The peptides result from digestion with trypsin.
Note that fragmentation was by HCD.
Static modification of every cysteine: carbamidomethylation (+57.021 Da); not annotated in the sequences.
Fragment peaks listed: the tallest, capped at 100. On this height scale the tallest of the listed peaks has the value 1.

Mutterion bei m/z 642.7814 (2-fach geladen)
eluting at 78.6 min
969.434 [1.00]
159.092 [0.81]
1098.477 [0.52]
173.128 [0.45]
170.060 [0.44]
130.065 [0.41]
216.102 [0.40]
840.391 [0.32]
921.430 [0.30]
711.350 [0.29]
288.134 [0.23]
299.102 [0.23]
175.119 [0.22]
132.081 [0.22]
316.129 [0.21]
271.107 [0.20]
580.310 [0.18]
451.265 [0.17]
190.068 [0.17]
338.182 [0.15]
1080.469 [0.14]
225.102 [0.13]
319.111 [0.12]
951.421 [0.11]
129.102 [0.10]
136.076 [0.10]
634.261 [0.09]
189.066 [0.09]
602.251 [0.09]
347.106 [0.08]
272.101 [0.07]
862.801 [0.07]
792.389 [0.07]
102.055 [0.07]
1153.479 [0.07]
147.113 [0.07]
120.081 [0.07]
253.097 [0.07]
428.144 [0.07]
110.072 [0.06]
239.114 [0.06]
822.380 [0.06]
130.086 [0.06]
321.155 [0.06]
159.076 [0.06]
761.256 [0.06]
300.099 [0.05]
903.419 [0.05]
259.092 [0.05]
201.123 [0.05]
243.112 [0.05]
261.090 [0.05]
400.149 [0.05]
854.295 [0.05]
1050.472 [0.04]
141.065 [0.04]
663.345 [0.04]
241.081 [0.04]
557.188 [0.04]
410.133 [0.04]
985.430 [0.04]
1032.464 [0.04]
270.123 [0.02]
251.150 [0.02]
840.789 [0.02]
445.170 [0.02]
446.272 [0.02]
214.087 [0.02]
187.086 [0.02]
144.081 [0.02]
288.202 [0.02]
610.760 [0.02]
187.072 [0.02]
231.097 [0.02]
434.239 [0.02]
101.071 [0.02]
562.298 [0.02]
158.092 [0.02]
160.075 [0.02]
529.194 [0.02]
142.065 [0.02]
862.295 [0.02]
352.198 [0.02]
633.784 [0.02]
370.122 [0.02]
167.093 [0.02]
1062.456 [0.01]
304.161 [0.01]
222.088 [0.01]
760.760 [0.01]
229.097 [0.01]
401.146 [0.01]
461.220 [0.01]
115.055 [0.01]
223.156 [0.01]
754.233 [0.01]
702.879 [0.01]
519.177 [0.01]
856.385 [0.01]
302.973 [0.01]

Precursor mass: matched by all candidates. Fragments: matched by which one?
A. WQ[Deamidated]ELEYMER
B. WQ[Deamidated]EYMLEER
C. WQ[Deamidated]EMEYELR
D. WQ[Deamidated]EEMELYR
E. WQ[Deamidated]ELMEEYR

Option D, WQ[Deamidated]EEMELYR. The b and y ion matches total 7 for A, 7 for B, 8 for C, 10 for D and 7 for E.

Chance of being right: 0.99
Peak annotations:
969.434 → y7
159.092 → imm. W
1098.477 → y8
840.391 → y6
711.350 → y5
288.134 → a2
299.102 → b2-NH3
175.119 → y1
316.129 → b2
580.310 → y4
451.265 → y3
338.182 → y2
1080.469 → y8-H2O
951.421 → y7-H2O
136.076 → imm. Y
102.055 → imm. E
428.144 → b3-NH3
822.380 → y6-H2O
321.155 → y2-NH3
259.092 → internal Q[Deamidated]E
261.090 → internal EM
241.081 → internal Q[Deamidated]E-H2O
557.188 → b4-NH3
445.170 → b3
231.097 → internal Q[Deamidated]E-CO
434.239 → y3-NH3
562.298 → y4-H2O
158.092 → y1-NH3
519.177 → internal Q[Deamidated]EEM